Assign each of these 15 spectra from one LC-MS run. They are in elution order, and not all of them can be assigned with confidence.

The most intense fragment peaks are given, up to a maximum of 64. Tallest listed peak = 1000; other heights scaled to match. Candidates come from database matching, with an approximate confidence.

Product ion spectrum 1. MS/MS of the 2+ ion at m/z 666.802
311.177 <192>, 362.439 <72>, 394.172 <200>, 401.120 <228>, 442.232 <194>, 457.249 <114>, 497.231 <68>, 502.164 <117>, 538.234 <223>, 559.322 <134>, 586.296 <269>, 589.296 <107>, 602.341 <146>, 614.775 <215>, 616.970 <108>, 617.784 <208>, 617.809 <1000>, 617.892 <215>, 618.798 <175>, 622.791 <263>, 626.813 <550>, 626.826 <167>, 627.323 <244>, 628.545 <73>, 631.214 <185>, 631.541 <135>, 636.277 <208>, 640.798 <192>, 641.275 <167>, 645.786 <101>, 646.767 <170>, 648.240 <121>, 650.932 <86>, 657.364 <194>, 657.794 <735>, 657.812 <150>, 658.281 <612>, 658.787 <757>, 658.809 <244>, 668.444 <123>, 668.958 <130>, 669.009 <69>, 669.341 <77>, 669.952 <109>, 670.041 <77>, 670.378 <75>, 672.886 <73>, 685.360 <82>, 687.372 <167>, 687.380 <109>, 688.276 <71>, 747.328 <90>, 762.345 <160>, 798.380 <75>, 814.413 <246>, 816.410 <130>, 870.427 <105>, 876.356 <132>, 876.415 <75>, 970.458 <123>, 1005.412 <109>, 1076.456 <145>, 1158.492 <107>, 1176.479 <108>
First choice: RTAQEVETY(ph)R, probability 0.99
Elemental formula: C52H86N17O22P
Taxon: Homo sapiens
Stretches of unproven order: A3-Q4, T8-Y9
Peak labels: y4 = 648.240 | y6 +EV = 876.356 | y8 2+ +AQ = 538.234 | y9 +T = 1176.479 | b4 = 457.249 | b5 +E = 586.296 | b6 +V = 685.360 | b7 +E = 814.413 | b9 +TY(ph) = 1158.492 | y2-NH3 = 401.120 | y3-NH3 = 502.164 | y4-NH3 = 631.214 | b3-H2O = 311.177 | p-H3PO4 2+ = 617.809 | p-H2O 2+ = 657.794 | p-NH3 2+ = 658.281 | p-NH3 2+ iso1 = 658.787

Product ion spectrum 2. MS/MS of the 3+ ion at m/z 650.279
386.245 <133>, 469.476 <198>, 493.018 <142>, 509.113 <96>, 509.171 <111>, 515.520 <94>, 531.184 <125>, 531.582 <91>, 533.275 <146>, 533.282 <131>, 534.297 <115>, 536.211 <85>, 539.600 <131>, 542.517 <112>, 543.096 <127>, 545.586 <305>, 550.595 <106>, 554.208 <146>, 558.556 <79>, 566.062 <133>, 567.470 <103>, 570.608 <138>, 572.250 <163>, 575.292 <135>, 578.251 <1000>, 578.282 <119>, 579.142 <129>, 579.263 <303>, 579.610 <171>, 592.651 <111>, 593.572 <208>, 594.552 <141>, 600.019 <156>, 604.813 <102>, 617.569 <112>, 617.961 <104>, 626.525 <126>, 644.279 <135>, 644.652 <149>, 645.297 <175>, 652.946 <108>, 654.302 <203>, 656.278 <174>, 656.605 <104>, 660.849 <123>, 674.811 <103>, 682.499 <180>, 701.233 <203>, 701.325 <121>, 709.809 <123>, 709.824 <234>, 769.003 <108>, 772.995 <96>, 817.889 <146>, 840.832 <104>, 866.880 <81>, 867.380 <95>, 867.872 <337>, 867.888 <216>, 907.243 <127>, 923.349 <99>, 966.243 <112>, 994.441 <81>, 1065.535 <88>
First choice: DTPGC(cam)ATT(ph)PPHSQASSVR, probability 0.45; DTPGC(cam)AT(ph)TPPHSQASSVR, probability 0.10
The fragments leave the site open.
Peak labels for the first candidate: y10 = 1065.535 | y10 2+ = 533.275 | y13 2+ +ATT(ph) = 709.824 | y16 2+ +PGC(cam) = 866.880 | y16 3+ = 578.251 | b5 = 531.184 | y13-H3PO4 2+ = 660.849 | y13-NH3 2+ = 701.325 | y16-H3PO4 2+ = 817.889 | p-H2O 3+ = 644.279 | y16 2+ iso1 = 867.380

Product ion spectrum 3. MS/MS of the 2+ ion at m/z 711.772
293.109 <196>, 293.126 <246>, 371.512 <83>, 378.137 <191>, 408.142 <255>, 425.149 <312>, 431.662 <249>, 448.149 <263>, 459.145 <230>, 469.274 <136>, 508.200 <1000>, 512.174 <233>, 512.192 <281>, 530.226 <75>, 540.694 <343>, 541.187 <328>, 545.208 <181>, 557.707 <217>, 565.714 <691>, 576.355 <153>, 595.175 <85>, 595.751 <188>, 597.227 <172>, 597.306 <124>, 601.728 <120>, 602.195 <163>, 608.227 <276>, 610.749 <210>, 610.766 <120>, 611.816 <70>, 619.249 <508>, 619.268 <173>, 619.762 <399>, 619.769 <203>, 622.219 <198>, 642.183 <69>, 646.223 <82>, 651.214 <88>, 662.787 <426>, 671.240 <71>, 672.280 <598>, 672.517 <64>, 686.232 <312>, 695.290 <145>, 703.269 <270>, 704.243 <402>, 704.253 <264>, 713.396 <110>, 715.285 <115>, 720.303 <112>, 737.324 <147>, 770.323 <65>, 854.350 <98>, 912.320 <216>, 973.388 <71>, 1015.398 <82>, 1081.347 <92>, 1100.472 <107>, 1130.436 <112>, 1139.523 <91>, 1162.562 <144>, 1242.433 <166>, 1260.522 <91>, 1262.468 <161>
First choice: YEDYDY(ph)RYR, probability 0.75; YEDYDYRY(ph)R, probability 0.15
The fragments leave the site open.
Taxon: Homo sapiens
Peak labels for the first candidate: y4 = 737.324 | y6 +YD = 1015.398 | y6 2+ = 508.200 | y7 +D = 1130.436 | y7 2+ = 565.714 | b2 +YE = 293.109 | b3 +D = 408.142 | b5 +YD = 686.232 | y8-NH3 = 1242.433 | p-H3PO4 2+ = 662.787 | p-NH3 2+ = 703.269

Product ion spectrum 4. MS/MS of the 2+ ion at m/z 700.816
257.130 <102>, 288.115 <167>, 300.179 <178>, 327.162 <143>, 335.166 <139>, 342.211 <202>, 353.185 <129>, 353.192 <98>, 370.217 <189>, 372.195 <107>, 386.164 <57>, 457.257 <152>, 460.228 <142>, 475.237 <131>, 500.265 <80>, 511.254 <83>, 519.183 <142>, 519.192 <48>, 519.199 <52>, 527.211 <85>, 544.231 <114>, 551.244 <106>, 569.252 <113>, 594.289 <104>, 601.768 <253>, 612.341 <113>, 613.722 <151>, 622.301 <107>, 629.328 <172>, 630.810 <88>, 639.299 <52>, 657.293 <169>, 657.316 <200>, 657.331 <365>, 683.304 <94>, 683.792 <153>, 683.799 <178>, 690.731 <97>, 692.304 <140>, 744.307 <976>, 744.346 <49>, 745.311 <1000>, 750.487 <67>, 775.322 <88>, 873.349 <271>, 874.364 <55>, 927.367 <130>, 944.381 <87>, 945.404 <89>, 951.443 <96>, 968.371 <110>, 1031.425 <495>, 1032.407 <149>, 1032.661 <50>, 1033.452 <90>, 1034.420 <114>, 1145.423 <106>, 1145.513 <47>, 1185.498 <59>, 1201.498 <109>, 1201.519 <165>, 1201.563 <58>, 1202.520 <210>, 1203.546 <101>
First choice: AQGISAEPQTY(ph)R, probability 0.99
Elemental formula: C56H90N17O23P
Taxon: Homo sapiens
Stretches of unproven order: A1-Q2, G3-I4, P8-Q9, T10-R12
Peak labels: y3 +TY(ph)R = 519.199 | y5 +PQ = 744.307 | y6 +E = 873.349 | y7 +A = 944.381 | y8 +S = 1031.425 | y10 +GI = 1201.519 | b7 = 657.316 | y7-NH3 = 927.367 | b4-NH3 = 353.185 | b6-NH3 = 511.254 | b7-H2O = 639.299 | a7 = 629.328 | p-NH3 2+ = 692.304 | y10 iso1 = 1202.520

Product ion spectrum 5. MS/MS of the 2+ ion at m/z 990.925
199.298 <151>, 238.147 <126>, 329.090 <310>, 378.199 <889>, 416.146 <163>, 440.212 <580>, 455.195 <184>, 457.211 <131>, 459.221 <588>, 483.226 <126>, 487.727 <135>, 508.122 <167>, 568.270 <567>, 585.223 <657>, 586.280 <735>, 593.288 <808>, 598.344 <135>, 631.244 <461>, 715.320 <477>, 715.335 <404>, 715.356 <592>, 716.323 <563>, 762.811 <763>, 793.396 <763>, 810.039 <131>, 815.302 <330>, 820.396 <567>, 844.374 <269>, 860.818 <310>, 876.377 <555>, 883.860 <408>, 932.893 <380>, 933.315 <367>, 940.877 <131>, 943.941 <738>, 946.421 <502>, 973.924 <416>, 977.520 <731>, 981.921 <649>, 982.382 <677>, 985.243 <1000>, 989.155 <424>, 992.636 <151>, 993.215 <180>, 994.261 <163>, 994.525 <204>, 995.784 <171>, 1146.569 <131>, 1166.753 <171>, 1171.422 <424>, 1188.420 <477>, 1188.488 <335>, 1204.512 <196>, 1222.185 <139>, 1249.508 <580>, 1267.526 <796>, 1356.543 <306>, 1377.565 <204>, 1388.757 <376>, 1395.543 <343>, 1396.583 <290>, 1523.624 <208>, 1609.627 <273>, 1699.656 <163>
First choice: ITNEQEETY(ph)SLSQSSGK, probability 0.95
Elemental formula: C78H126N21O37P
Taxon: Homo sapiens
Stretches of unproven order: I1-T2, N3-E4, T8-Y9, S10-L11, S12-Q13, S14-K17
Peak labels: y4 = 378.199 | y6 +SQ = 593.288 | y8 +SL = 793.396 | y12 = 1395.543 | y13 +Q = 1523.624 | y15 2+ +NE = 883.860 | b5 = 586.280 | b6 +E = 715.320 | b7 +E = 844.374 | y11-NH3 = 1249.508 | y12-H2O = 1377.565 | b4-H2O = 440.212 | b5-H2O = 568.270 | b9-NH3 = 1171.422 | p-H2O 2+ = 981.921

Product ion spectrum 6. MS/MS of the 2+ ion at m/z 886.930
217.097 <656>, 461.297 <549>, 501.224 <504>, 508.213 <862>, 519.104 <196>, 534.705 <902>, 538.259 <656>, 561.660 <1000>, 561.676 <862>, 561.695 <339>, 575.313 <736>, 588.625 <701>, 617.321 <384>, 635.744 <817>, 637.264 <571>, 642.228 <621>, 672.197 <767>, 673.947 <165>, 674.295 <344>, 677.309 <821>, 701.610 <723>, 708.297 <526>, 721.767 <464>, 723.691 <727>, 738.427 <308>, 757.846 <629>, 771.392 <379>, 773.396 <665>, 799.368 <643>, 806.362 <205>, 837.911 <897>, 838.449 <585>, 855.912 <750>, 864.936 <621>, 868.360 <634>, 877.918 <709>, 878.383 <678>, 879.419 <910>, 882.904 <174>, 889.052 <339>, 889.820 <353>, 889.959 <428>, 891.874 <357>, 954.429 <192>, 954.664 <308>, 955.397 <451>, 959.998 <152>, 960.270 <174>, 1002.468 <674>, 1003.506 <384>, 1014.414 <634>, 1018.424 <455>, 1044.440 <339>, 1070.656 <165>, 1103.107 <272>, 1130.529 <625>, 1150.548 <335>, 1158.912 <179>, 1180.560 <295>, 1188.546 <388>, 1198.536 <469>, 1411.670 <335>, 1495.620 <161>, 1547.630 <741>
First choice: KVDGSVNAY(ph)AINVSQK, probability 0.90
Elemental formula: C73H122N21O28P
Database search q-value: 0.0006
Taxon: Homo sapiens
Stretches of unproven order: K1-A8, A10-I11, N12-V13, S14-K16
Peak labels: y5 = 575.313 | y8 +Y(ph)AI = 1002.468 | b8 = 771.392 | b9 +Y(ph) = 1014.414 | b11 +AI = 1198.536 | b13 +NV = 1411.670 | b11-H2O = 1180.560 | p-H2O 2+ = 877.918

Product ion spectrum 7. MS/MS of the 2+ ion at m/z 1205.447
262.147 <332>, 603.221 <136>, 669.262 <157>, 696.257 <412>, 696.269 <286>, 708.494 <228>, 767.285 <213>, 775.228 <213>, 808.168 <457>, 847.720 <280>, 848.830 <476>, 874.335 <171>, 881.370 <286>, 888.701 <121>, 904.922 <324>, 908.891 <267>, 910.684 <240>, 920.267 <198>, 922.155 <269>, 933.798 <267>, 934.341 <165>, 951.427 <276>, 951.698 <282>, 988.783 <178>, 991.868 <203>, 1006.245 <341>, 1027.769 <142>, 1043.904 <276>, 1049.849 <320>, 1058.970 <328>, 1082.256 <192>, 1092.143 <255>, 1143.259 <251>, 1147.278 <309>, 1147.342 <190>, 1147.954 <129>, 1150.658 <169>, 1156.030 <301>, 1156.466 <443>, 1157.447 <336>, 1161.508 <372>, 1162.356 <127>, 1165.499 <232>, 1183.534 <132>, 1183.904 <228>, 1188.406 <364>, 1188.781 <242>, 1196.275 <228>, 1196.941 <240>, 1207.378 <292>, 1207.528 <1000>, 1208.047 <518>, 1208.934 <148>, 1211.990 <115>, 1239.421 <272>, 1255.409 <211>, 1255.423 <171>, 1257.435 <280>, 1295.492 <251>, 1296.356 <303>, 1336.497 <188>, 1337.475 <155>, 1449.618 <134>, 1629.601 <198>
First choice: GSDYSWSYQT(ph)PPSSPSSSS(ph)SR, probability 0.25; GSDYSWSYQT(ph)PPSSPSSSSS(ph)R, probability 0.05; GSDYSWSYQT(ph)PPSSPS(ph)SSSSR, probability 0.05; GSDYSWSYQT(ph)PPSSPSSS(ph)SSR, probability 0.05
The fragments leave the site open.
Peak labels for the first candidate: y2 +SR = 262.147 | y5 +SSS(ph) = 603.221 | y8 +SPS = 874.335 | y12 = 1336.497 | b6 = 696.257 | b10 = 1255.423 | y15-H2O 2+ = 848.830 | b10-H3PO4 = 1157.447 | p-H3PO4 2+ = 1156.466 | p-NH3 2+ = 1196.941

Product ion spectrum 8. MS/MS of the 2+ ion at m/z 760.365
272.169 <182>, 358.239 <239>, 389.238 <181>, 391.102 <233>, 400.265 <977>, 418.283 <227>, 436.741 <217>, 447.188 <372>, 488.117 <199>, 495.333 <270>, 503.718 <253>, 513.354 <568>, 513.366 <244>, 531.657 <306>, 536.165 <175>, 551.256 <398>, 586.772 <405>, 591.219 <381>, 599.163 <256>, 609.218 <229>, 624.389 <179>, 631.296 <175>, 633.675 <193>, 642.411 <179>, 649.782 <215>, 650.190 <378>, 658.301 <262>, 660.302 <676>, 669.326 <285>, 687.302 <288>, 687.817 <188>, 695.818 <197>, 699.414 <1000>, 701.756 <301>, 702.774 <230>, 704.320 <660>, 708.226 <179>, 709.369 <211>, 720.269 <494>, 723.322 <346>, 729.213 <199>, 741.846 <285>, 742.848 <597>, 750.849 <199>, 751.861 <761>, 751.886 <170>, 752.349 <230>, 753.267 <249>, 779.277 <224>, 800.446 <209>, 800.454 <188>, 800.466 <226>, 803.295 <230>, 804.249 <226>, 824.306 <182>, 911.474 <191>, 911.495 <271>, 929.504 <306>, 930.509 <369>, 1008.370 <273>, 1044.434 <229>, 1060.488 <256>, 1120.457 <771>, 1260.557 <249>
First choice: LSFY(ph)ETGEIPRK, probability 0.99
Elemental formula: C66H103N16O23P
Taxon: Homo sapiens
Stretches of unproven order: L1-S2, G7-E8, P10-R11
Peak labels: y3 +PRK = 400.265 | y4 +I = 513.354 | y6 +GE = 699.414 | y7 +T = 800.466 | y8 +E = 929.504 | y9 2+ +Y(ph) = 586.772 | y10 2+ +F = 660.302 | b4 = 591.219 | b5 +E = 720.269 | b9 = 1120.457 | b11 2+ +PR = 687.302 | y5-H2O = 624.389 | y8-H2O = 911.495 | b6-H2O = 803.295 | p-NH3 2+ = 751.861

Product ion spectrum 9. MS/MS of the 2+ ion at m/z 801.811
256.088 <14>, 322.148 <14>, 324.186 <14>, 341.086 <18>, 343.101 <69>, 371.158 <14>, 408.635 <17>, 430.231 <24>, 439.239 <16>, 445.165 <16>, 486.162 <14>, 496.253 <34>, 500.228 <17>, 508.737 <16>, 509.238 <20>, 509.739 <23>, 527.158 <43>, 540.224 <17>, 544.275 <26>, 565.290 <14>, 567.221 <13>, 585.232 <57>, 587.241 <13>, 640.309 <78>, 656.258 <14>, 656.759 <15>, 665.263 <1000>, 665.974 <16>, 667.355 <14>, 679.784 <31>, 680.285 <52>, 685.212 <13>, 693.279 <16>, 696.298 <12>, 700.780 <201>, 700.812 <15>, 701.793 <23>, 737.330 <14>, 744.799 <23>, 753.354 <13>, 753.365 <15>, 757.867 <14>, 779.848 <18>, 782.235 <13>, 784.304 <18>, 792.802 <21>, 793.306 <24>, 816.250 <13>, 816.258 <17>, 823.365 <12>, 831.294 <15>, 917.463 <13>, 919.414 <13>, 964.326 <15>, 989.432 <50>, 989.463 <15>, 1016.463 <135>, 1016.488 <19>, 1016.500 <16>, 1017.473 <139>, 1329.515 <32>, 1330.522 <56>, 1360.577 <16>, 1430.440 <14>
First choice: DSAPY(ph)GEYGSWYK, probability 0.99
Elemental formula: C71H92N15O26P
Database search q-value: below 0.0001
Taxon: Homo sapiens
Stretches of unproven order: D1-S2, G6-Y8, G9-S10, W11-K13
Peak labels: y3 +WYK = 496.253 | y5 +GS = 640.309 | y8 +GEY = 989.432 | y10 +PY(ph) = 1329.515 | y10 2+ = 665.263 | y11 2+ +A = 700.780 | b4 = 371.158 | y10-H2O 2+ = 656.258 | b3-H2O = 256.088 | b7-H2O = 782.235 | p-H2O 2+ = 792.802 | p-NH3 2+ = 793.306 | PY(ph) internal = 341.086 | y10-H2O 2+ iso1 = 656.759

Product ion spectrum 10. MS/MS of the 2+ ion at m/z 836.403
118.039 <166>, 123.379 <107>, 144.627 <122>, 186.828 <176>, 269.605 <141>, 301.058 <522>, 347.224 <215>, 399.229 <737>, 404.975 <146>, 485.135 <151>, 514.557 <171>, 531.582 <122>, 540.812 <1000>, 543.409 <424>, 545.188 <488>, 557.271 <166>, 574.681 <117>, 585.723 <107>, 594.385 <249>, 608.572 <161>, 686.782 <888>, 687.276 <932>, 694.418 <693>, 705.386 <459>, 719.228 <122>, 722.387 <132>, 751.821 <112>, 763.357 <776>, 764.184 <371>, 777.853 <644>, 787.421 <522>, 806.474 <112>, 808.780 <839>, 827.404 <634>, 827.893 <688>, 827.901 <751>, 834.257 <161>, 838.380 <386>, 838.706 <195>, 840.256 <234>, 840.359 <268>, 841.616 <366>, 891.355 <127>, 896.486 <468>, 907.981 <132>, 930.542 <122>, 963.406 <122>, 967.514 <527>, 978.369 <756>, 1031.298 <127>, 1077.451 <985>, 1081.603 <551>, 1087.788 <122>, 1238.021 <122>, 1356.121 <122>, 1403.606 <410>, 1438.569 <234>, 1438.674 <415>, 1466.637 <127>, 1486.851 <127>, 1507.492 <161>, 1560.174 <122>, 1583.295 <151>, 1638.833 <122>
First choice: RLEPVVSDAIY(ph)DSK, probability 0.99
Elemental formula: C70H115N18O27P
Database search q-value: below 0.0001
Taxon: Homo sapiens
Stretches of unproven order: R1-E3, P4-V5, Y11-D12
Peak labels: y7 = 891.355 | y8 +S = 978.369 | y9 +V = 1077.451 | b3 +RLE = 399.229 | b6 +PVV = 694.418 | b8 +SD = 896.486 | b9 +A = 967.514 | b10 2+ +I = 540.812 | b12 +Y(ph)D = 1438.674 | b13 2+ +S = 763.357 | y5-H2O = 687.276 | p-H3PO4 2+ = 787.421 | p-H2O 2+ = 827.404 | p-NH3 2+ = 827.893 | p-H2O 2+ iso1 = 827.901

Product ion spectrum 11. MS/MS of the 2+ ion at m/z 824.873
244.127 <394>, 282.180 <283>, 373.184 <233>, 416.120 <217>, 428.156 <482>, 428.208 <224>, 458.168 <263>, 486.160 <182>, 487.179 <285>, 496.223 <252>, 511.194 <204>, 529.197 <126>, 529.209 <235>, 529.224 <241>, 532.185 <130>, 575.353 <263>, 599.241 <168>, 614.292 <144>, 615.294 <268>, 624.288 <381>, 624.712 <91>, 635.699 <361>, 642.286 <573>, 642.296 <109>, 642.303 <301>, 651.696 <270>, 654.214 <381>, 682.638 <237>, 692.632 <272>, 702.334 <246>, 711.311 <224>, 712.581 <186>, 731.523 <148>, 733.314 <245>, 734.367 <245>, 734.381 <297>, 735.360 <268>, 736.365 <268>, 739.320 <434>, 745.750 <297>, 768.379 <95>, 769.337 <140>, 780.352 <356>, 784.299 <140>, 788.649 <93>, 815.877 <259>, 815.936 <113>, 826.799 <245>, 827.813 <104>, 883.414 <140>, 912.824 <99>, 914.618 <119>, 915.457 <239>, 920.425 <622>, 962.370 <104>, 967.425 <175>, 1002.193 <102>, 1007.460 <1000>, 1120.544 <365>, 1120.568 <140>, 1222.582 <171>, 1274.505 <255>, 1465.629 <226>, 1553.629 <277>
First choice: ALY(ph)TLSGETEELSR, probability 0.90
Elemental formula: C67H110N17O29P
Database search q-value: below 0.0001
Taxon: Homo sapiens
Stretches of unproven order: A1-Y3, G7-E8, T9-E11, L12-R14
Peak labels: y6 = 734.367 | y8 +GE = 920.425 | y9 +S = 1007.460 | y10 +L = 1120.544 | b3 +ALY(ph) = 428.156 | b4 +T = 529.209 | b5 +L = 642.286 | b11 = 1274.505 | y13-H2O 2+ = 780.352 | b4-H2O = 511.194 | b6-H2O = 711.311 | a5 = 614.292 | p-H2O 2+ = 815.877 | LY(ph)T internal = 458.168

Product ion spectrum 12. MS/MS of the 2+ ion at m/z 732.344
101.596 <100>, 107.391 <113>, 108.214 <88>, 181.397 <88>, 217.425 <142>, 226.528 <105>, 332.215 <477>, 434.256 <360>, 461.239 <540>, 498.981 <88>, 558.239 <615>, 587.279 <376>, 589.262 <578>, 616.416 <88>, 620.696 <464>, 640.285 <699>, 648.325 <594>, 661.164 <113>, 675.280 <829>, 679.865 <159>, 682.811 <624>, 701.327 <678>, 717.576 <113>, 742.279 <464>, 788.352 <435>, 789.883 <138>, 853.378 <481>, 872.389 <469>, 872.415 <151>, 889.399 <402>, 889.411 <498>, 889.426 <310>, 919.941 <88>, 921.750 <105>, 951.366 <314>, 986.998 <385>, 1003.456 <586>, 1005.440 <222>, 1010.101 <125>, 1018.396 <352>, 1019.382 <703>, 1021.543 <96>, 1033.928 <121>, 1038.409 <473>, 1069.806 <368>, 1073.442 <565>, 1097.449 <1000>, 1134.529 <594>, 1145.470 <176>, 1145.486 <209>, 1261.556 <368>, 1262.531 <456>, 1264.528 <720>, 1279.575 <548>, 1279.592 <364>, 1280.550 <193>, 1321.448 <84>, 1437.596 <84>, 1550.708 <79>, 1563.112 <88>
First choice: AIFENTLSTY(ph)PK, probability 0.90
Elemental formula: C64H99N14O23P
Taxon: Homo sapiens
Stretches of unproven order: A1-I2, F3-E4, S8-K12
Peak labels: y5 = 675.280 | y6 +L = 788.352 | y7 +T = 889.411 | y8 +N = 1003.456 | y10 +FE = 1279.575 | y10 2+ = 640.285 | b4 = 461.239 | y7-NH3 = 872.389 | y9-NH3 2+ = 558.239 | y10-H2O = 1261.556 | y10-NH3 = 1262.531

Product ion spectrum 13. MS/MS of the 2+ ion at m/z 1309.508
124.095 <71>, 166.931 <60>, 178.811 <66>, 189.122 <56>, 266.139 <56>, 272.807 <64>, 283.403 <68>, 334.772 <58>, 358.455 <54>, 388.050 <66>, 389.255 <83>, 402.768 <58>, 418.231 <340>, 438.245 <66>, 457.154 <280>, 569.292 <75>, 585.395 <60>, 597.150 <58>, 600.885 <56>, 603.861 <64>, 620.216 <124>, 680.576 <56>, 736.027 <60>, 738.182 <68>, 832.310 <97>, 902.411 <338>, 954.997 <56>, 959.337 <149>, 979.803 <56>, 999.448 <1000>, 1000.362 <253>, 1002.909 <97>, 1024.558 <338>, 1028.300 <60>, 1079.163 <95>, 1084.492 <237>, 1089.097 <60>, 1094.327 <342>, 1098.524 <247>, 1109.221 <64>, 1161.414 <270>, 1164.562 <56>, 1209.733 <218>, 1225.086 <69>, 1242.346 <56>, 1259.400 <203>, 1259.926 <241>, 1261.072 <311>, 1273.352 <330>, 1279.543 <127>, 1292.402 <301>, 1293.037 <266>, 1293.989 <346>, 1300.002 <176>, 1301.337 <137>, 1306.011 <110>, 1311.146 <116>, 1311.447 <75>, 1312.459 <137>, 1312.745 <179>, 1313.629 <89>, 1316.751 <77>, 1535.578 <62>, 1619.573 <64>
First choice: YPEDDPDY(ph)C(cam)VWVPPEGQSGDGR, probability 0.60
Peak labels: y9 = 902.411 | y10 +P = 999.448 | y11 +V = 1098.524 | b5 = 620.216 | b7 +PD = 832.310 | b12 = 1619.573

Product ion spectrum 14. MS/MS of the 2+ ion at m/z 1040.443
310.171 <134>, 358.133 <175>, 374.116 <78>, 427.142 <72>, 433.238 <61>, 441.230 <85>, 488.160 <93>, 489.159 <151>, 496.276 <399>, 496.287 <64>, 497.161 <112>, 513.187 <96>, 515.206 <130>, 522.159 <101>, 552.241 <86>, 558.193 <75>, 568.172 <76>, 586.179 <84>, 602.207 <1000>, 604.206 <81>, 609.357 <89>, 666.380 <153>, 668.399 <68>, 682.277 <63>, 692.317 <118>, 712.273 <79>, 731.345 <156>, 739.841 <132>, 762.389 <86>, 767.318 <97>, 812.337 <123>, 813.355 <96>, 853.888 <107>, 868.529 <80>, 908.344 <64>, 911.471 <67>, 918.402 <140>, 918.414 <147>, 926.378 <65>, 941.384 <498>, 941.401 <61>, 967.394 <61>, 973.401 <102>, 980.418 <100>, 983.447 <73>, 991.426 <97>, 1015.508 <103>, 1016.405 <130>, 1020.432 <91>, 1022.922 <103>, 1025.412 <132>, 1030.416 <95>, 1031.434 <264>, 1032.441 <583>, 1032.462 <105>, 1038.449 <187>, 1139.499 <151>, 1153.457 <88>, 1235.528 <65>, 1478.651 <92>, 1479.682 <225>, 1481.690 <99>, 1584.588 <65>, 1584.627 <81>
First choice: DEENNPLETEY(ph)GLSVYK, probability 0.99
Elemental formula: C87H131N20O37P
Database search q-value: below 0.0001
Taxon: Homo sapiens
Stretches of unproven order: D1-E2, P6-L7, E10-Y11, S14-V15, Y16-K17
Peak labels: y2 +YK = 310.171 | y4 +SV = 496.276 | y5 +L = 609.357 | y6 +G = 666.380 | y8 +EY(ph) = 1038.449 | y9 +T = 1139.499 | y12 2+ +PLE = 739.841 | y14 2+ +NN = 853.888 | y15 2+ +E = 918.414 | b3 +DEE = 374.116 | b4 +N = 488.160 | b5 +N = 602.207 | b7 +PL = 812.337 | b8 +E = 941.384 | b13 = 1584.627 | y8-H2O = 1020.432 | b9-NH3 = 1025.412 | b10-H2O = 1153.457 | p-H2O 2+ = 1031.434 | ENN internal = 358.133 | PLET internal = 441.230

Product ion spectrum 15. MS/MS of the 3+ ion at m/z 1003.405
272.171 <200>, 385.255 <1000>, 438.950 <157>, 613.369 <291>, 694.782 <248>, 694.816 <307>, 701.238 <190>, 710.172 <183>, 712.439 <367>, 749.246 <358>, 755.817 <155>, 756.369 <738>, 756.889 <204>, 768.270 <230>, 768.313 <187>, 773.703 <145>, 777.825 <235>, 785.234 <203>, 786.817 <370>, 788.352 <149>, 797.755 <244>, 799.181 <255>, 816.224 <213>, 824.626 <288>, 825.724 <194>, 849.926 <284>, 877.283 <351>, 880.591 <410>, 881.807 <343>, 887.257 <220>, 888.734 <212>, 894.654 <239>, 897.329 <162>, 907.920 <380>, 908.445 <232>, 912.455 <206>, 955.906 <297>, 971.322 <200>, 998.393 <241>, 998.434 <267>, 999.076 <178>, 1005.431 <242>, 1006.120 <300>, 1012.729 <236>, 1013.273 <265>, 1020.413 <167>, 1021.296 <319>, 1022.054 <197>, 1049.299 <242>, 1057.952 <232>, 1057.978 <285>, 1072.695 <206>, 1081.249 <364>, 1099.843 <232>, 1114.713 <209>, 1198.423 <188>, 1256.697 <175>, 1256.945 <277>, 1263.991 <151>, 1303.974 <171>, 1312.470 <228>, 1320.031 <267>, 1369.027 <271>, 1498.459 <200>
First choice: HS(ph)TSGTDEGEDGDEPDDGSNDVVDLLPR, probability 0.20; HSTS(ph)GTDEGEDGDEPDDGSNDVVDLLPR, probability 0.20; HSTSGT(ph)DEGEDGDEPDDGSNDVVDLLPR, probability 0.10; HST(ph)SGTDEGEDGDEPDDGSNDVVDLLPR, probability 0.05
The fragments leave the site open.
Peak labels for the first candidate: y2 +PR = 272.171 | y3 +L = 385.255 | y5 +DL = 613.369 | y6 +V = 712.439 | y14 2+ = 756.369 | b14 2+ = 749.246 | b15 2+ +P = 797.755 | b23 2+ = 1198.423 | b25 2+ +DL = 1312.470 | b26 2+ +L = 1369.027 | y18-NH3 2+ = 955.906 | b8-H2O = 877.283 | b25-NH3 2+ = 1303.974 | b26-H3PO4 2+ = 1320.031

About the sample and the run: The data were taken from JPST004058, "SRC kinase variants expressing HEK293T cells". Species sampled: Homo sapiens. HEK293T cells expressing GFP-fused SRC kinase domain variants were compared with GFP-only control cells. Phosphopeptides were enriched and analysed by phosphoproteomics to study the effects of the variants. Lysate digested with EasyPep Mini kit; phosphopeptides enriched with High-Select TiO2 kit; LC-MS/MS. Recorded for this sample: strain: HEK293T; material: cell lysate; extract: TiO2 phosphopeptide enrichment. The digestion used trypsin.